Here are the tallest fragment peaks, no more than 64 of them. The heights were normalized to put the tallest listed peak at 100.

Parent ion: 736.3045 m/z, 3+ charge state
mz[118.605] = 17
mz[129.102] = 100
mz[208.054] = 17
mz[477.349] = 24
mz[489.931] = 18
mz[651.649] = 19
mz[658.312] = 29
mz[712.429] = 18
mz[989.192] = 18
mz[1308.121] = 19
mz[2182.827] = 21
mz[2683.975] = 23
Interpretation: KEEKEESESDDDMGFGLFD
Est. probability: 0.60
What each peak is: no assignments

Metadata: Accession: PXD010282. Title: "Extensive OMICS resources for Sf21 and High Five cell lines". Species listed for the study: Spodoptera frugiperda and Trichoplusia ni. Sample details: strain: Sf21; material: cells; extract: tryptic peptides, high pH reversed-phase prefractionated; method: MaxQuant Andromeda peak list, HCD FTMS. Digested with trypsin. Multiply charged fragments may be listed at their singly charged m/z, since the data were charge-deconvoluted.